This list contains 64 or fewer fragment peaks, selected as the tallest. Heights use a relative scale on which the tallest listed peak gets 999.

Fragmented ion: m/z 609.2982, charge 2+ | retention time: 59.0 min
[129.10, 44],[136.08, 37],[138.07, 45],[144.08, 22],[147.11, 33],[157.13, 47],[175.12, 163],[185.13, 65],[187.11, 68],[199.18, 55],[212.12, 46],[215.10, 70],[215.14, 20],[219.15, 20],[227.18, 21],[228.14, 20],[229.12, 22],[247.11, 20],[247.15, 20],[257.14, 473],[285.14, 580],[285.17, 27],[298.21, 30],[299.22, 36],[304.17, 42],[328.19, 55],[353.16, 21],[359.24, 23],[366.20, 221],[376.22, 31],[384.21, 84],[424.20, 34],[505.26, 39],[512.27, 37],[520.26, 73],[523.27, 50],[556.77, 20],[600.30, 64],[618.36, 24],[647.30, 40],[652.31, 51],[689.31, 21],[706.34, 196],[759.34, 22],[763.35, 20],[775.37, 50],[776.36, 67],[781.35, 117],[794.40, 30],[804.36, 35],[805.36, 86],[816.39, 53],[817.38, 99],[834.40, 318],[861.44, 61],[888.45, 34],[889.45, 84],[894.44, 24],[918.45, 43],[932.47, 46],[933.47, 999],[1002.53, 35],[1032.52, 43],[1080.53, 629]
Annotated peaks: 157.13 -> internal AL-CO | 175.12 -> y1 | 185.13 -> internal AL | 219.15 -> internal FV-CO | 228.14 -> internal VQ | 247.15 -> internal FV | 257.14 -> a2 | 285.14 -> b2 | 359.24 -> y3 | 366.20 -> b3-H2O | 384.21 -> b3 | 512.27 -> b4 | 520.26 -> y4 | 600.30 -> p-H2O++ | 689.31 -> y5-NH3 | 706.34 -> y5 | 817.38 -> y6-NH3 | 834.40 -> y6 | 933.47 -> y7 | 1080.53 -> y8
Assignment: HFVQWC(+58.01)ALR
Assignment confidence: 99%
Modifications: carboxymethylation on C6
Monoisotopic mass: 1216.5811 Da
Error: +0.6 ppm
Matched intensity: 69%
Bonds covered: 7 of 8
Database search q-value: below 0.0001
Observed mass: 1216.582 Da
Order not shown by the fragments: A7-L8
Probably mixed in: HSQAVEELADQLEQTK, 3+, precursor 609.30. Ions: 147.11 -> y1 | 353.16 -> b3 | 424.20 -> b4 | 505.26 -> y4 | 523.27 -> b5 | 652.31 -> b6 | 781.35 -> b7 | 861.44 -> y7 | 894.44 -> b8 | 932.47 -> y8

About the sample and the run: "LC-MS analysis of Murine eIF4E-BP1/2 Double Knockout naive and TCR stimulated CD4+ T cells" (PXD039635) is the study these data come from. The sample derives from Mus musculus. Sample details: material: CD4+ T cells. The protein sample was treated with trypsin for digestion. Mass spectrometer: Orbitrap Fusion.